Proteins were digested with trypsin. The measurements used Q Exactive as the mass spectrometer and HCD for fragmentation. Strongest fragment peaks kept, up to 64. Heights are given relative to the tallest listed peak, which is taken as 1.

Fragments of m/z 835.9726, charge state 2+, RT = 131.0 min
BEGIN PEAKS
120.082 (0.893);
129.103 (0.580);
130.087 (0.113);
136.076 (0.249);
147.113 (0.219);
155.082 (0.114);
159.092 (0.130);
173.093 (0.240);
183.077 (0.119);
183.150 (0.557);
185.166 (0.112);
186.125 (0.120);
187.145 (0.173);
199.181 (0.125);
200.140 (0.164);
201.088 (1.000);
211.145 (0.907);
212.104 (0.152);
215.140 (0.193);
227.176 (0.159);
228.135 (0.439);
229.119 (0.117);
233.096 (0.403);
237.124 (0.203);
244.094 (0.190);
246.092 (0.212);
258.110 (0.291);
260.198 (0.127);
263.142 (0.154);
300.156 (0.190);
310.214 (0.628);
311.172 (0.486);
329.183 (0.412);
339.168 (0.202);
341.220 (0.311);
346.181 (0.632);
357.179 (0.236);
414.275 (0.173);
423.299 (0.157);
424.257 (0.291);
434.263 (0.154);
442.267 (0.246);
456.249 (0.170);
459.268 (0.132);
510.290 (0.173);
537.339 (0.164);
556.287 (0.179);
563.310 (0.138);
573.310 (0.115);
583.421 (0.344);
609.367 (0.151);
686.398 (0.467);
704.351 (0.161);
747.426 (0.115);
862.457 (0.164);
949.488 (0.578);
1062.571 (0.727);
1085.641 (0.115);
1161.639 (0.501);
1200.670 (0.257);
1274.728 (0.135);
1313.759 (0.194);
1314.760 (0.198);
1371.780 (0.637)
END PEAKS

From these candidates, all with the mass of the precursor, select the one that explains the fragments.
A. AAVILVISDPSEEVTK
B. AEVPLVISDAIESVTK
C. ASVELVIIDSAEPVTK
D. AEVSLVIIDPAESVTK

B; AEVPLVISDAIESVTK.

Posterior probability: 0.99
Peak assignments: y1-H2O (129.103), y1-NH3 (130.087), y1 (147.113), a2 (173.093), b2-H2O (183.077), b2 (201.088), b3 (300.156), internal VPL (310.214), internal PLVI (423.299), y4 (434.263), b5 (510.290), y5 (563.310), b6 (609.367), y13++ (686.398), y7 (747.426), y8 (862.457), y9 (949.488), y10 (1062.571), y11 (1161.639), y12 (1274.728), y13 (1371.780)